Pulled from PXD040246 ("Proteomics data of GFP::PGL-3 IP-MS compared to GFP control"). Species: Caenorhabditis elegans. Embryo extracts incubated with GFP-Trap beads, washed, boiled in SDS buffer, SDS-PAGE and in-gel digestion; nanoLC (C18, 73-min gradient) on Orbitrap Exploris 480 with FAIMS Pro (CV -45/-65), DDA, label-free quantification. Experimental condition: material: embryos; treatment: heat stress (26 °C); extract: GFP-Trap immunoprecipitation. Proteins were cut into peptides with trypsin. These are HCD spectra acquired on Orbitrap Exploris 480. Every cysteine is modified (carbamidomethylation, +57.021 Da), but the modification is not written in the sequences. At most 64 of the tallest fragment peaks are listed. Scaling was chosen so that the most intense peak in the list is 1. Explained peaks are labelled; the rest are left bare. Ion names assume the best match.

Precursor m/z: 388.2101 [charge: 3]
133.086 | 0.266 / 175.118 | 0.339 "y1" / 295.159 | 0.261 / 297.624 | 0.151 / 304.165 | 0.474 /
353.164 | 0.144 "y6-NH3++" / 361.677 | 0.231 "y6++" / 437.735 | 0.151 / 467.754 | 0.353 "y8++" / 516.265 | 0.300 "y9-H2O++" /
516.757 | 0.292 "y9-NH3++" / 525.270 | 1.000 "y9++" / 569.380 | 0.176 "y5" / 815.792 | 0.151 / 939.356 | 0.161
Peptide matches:
- IDVLDPALLR with a calcium ion in place of two protons (+37.947 Da); the site is not settled (confidence 0.90)
Measured neutral mass: 1161.608 Da